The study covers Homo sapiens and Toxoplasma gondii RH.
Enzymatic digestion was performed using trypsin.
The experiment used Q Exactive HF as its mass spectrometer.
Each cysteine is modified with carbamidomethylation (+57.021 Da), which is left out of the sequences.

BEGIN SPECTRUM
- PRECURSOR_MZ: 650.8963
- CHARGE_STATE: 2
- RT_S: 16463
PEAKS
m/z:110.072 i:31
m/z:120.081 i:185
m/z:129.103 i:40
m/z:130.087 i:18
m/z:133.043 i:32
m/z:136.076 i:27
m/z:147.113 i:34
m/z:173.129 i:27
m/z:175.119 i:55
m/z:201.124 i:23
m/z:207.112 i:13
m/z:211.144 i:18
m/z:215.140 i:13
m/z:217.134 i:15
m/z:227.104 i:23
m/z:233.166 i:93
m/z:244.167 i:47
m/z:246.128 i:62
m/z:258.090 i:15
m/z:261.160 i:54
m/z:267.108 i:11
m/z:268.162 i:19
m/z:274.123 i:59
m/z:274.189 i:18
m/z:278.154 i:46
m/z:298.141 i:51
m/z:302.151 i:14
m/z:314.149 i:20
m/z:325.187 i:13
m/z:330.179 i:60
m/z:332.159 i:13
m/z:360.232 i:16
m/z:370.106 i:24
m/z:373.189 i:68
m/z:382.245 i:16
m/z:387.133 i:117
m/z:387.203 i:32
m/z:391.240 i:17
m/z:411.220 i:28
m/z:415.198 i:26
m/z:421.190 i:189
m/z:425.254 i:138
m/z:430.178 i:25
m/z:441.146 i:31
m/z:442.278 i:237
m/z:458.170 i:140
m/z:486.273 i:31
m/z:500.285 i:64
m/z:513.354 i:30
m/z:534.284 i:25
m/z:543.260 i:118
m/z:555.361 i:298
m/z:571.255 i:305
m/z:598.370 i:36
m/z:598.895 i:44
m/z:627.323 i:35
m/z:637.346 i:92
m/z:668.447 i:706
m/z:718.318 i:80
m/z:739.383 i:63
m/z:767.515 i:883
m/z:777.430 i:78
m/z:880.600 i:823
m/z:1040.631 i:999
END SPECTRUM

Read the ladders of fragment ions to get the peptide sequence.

The neutral mass of the precursor (m/z 650.8963, 2+) is 1299.778 Da.

y series (read from the C-terminus; start 19.018, water plus a proton):
y1 175.119: +156.101 = R
y2 274.189: +99.070 = V
y4 442.278: +168.089 = a gap (could be A + P, in either order)
y5 555.361: +113.083 = L/I
y6 668.447: +113.086 = L/I
y7 767.515: +99.068 = V
y8 880.600: +113.085 = L/I
y9 1040.631: +160.031 = C(+57.02)
Step from the last y ion to MH+: 260.15 = a gap (could be F + L/I, in either order)

b ions read from the N-terminal end; the starting point is a proton (1.007):
b2 261.160: +260.153 = a gap (could be F + L/I, in either order)
b3 421.190: +160.030 = C(+57.02)

These steps get as far as [260.153 Da]CLVLL[168.089 Da]VR, leaving the gaps open. L = Leu or Ile.

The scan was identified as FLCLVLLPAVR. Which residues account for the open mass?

- FL: calculated 260.152, observed 260.153
- PA: calculated 168.090, observed 168.089
The whole peptide comes to 1299.774 Da, against 1299.778 measured.

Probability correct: 99%
Fragment assignments: Imm-F at 120.08, Imm-C(cam) at 133.04, y1 at 175.12, internal LP at 211.14, a2 at 233.17, internal LC-CO at 246.13, b2 at 261.16, internal LC at 274.12, y2 at 274.19, internal CLV at 373.19, b3 at 421.19, y4-NH3 at 425.25, y4 at 442.28, internal LCLV at 486.27, y5 at 555.36, y6 at 668.45, y7 at 767.52, y8 at 880.60, y9 at 1040.63